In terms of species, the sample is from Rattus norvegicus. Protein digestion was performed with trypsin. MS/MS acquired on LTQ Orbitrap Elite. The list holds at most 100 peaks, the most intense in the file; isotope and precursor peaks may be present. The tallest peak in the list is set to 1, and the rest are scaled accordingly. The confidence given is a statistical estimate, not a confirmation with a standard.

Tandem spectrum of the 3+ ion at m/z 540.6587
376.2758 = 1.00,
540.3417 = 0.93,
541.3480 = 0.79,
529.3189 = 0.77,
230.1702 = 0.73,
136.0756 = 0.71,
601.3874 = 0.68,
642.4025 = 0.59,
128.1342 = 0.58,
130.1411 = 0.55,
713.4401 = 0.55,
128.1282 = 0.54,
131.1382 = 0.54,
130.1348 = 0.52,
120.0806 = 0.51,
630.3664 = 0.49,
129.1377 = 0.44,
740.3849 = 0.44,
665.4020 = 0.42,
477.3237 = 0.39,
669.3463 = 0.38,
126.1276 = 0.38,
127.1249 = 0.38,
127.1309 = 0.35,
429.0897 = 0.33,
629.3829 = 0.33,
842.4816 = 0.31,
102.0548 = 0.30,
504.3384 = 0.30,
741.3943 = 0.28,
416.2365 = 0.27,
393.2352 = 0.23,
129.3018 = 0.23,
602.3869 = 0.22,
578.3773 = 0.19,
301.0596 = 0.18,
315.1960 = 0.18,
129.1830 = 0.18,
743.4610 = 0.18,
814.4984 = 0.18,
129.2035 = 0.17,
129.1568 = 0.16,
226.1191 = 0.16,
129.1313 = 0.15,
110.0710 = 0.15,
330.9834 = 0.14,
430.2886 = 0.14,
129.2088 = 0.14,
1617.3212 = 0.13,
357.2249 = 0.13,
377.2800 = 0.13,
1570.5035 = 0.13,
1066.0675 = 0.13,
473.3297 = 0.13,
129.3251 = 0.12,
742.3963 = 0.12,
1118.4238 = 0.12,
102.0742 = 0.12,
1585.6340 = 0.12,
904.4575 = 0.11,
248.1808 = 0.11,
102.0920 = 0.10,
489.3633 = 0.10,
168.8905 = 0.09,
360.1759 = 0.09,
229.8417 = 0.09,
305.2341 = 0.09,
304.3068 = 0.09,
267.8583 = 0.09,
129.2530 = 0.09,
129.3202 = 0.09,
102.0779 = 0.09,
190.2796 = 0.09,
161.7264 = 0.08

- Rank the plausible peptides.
  (+229.16)-DALLAELSTTK(+229.16) (very strong)

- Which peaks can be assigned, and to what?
  - imm(E), 102.0548
- reporter ion, 126.1276
- reporter ion, 127.1249
- reporter ion, 127.1309
- reporter ion, 128.1282
- reporter ion, 128.1342
- reporter ion, 129.1313
- reporter ion, 129.1377
- reporter ion, 130.1348
- reporter ion, 130.1411
- reporter ion, 131.1382
- cleaved tag, 230.1702
- y1, 376.2758
- y1+i, 377.2800
- b2, 416.2365
- y2, 477.3237
- b3, 529.3189
- y3, 578.3773
- y10-18(2+), 629.3829
- b4, 642.4025
- y4, 665.4020
- b5, 713.4401
- b6, 842.4816

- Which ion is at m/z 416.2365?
  The signal at m/z 416.2365 corresponds to b2, namely the first 2 residues (DA), charge 1+.

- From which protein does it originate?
  Early endosome antigen 1 (Eea1, A0A8I6AIN6), residues 996 to 1006.

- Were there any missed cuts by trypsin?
  No site was missed.

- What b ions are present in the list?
  b2, b3, b4, b5 and b6.